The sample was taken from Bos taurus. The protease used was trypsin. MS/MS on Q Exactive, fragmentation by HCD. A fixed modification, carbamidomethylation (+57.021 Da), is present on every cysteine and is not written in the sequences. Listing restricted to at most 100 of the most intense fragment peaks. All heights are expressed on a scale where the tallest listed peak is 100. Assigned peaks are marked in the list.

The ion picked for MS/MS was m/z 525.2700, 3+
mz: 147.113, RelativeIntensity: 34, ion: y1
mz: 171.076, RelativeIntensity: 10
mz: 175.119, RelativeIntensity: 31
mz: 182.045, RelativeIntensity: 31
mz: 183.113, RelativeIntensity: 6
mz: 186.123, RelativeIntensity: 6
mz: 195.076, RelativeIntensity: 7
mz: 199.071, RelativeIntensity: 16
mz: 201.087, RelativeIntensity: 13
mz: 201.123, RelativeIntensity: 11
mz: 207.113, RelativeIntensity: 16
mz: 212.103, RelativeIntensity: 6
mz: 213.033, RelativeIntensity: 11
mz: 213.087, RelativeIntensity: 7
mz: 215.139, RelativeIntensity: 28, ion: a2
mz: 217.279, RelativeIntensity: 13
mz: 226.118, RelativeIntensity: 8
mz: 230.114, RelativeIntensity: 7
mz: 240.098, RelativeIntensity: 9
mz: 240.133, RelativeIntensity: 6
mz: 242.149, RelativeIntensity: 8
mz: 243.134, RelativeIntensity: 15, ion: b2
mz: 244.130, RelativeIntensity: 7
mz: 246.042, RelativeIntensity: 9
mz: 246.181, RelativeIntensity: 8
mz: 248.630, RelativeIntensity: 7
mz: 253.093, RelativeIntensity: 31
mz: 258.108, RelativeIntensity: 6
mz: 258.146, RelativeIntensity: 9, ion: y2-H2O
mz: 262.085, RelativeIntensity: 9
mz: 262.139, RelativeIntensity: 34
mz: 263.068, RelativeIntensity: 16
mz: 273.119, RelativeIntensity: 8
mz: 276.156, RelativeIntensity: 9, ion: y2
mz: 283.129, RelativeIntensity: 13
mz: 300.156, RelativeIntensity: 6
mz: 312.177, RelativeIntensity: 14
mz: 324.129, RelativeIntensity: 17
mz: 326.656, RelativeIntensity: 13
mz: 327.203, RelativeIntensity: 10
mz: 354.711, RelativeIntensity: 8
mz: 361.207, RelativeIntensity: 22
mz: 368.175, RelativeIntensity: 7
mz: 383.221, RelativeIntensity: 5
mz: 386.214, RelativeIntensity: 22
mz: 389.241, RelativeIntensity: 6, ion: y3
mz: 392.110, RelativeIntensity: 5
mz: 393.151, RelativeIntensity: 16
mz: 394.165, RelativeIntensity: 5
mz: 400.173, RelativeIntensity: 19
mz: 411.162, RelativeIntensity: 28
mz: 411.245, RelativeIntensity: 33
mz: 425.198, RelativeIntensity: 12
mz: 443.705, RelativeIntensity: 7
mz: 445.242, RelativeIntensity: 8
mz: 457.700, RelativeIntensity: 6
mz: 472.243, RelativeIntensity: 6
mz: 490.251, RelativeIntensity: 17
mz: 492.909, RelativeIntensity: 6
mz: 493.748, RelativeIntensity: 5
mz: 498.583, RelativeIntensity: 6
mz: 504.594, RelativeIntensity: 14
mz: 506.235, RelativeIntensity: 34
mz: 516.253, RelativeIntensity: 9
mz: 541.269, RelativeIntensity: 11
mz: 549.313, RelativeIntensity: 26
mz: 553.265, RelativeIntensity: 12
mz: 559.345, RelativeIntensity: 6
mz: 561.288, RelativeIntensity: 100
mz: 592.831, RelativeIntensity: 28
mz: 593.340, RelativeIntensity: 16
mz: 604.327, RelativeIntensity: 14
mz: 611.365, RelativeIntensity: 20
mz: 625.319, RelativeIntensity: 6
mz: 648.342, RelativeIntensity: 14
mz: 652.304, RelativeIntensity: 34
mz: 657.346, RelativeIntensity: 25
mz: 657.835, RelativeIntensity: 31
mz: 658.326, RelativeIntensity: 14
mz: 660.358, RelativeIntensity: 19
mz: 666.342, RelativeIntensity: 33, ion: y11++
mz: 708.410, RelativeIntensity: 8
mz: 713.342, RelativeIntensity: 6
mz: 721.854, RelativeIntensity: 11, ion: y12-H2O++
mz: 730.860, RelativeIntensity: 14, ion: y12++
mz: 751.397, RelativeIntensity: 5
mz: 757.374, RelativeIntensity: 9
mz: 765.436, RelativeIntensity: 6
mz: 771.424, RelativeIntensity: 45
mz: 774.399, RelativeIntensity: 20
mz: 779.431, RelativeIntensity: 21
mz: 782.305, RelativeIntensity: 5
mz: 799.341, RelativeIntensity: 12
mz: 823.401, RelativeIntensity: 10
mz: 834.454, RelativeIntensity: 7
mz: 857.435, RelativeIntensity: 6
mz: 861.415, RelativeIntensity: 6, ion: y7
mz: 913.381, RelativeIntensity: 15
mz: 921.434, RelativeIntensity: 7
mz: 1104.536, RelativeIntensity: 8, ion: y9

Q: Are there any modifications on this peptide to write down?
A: No, none to report.

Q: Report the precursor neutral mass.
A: First m/z − 1.00728, then × 3: 1572.788 Da.

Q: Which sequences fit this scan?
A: IEQVDKEDEVIEK
Certainty: almost certain

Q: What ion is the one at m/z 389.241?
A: m/z 389.241 represents y3, namely the last 3 residues (IEK), charge 1+.

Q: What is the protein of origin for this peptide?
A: Nucleolar protein 58 (NOP58, A0AAA9S0J8), residues 462 to 474.

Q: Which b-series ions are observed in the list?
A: b2.

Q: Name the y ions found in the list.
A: y1, y2, y3, y7, y9, y11 and y12.